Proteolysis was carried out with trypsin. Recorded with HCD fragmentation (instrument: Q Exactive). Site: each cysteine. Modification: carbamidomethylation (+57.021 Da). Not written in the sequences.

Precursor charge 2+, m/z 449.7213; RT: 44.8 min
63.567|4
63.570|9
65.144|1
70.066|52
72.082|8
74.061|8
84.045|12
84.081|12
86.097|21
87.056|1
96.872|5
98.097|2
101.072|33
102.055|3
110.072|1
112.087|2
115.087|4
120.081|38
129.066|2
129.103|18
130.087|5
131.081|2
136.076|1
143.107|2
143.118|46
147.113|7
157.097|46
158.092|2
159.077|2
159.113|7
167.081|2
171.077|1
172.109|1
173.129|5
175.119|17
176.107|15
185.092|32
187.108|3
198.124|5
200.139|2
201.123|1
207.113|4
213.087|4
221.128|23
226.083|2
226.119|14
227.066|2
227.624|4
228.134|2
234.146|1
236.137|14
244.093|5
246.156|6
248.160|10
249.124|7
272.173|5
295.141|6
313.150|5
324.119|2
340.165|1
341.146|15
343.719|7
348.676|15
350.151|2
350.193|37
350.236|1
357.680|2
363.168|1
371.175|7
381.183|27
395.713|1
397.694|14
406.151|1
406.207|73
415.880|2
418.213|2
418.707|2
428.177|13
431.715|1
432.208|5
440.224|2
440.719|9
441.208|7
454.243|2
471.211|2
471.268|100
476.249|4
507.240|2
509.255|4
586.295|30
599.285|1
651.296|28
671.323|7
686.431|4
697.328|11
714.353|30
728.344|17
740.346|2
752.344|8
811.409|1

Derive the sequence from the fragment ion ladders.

The precursor at m/z 449.7213, charge 2+, has a neutral mass of 897.428 Da.

y series (read from the C-terminus; start 19.018, water plus a proton):
y1 175.119: +156.101 = R
y2 246.156: +71.037 = A
y4 471.268: +225.112 = a gap that fits P + Q (order open)
y5 586.295: +115.027 = D
y6 714.353: +128.058 = Q
y7 811.409: +97.056 = P
The gap from the last y ion to the whole peptide (MH+) is 87.03, which corresponds to S

b ions: N-terminus first, starting mass one proton (1.007):
b2 185.092: +184.085 = a gap that fits P + S (order open)
b3 313.150: +128.058 = Q
b4 428.177: +115.027 = D

That gives SPQD<225.112>AR; these steps do not settle the rest.

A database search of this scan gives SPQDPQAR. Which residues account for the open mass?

PQ weighs 225.111, for the gap of 225.112.
Whole peptide: calculated 897.430 Da, measured 897.428.

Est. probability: 0.99
Identified fragments:
P immonium 70.066
Q-NH3 immonium 84.045
Q immonium 101.072
R-NH3 immonium 112.087
a2 157.097
y1-NH3 158.092
b2-H2O 167.081
y1 175.119
b2 185.092
int PQ-CO 198.124
int DP 213.087
int PQ 226.119
y4-NH3 2+ 227.624
y4 2+ 236.137
int QD 244.093
y2 246.156
b3-H2O 295.141
b3 313.150
int PQD 341.146
y6-H2O 2+ 348.676
y6 2+ 357.680
y7-NH3 2+ 397.694
y7 2+ 406.207
b4 428.177
parent-H2O 2+ 440.719
parent-NH3 2+ 441.208
y4-NH3 454.243
y4 471.268
y5 586.295
y6-NH3 697.328
y6 714.353
y7 811.409